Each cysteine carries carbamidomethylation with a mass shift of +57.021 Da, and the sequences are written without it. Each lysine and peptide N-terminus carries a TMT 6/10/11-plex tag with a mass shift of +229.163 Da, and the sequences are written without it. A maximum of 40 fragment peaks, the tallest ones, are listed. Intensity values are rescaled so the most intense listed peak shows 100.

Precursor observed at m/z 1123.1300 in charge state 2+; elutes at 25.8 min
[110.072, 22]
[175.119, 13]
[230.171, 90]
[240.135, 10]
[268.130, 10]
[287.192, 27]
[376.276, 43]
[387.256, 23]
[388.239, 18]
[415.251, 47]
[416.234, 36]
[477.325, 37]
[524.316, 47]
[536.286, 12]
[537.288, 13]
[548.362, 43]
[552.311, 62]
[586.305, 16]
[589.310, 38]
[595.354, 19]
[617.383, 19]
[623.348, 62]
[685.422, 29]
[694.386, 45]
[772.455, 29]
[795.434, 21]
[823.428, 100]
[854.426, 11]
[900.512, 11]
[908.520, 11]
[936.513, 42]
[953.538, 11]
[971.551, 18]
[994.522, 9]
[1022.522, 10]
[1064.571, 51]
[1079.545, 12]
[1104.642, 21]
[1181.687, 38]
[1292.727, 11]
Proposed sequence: GQHAAEIQPLAQSHATK
Probability correct: 99%
PTMs: only the fixed ones
Explained intensity: 79%
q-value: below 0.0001
Matched peaks: y1 at 376.276, y2 at 477.325, y3 at 548.362, y4 at 685.422, y5 at 772.455, y6 at 900.512, y7 at 971.551, y9 at 1181.687, b1 at 287.192, b2 at 415.251, b3 at 552.311, b4 at 623.348, b5 at 694.386, b6 at 823.428, b7 at 936.513, b8 at 1064.571, y7-18 at 953.538, y10-17 at 1292.727, a2 at 387.256, a3 at 524.316, a4 at 595.354, a6 at 795.434, a7 at 908.520, H immonium at 110.072, tag ion at 230.171

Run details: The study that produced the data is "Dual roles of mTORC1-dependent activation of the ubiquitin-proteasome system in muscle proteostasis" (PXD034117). Sample from Mus musculus. Experimental condition: material: skeletal muscle. Proteins were proteolysed with trypsin. The mass spectrometer was Q Exactive HF.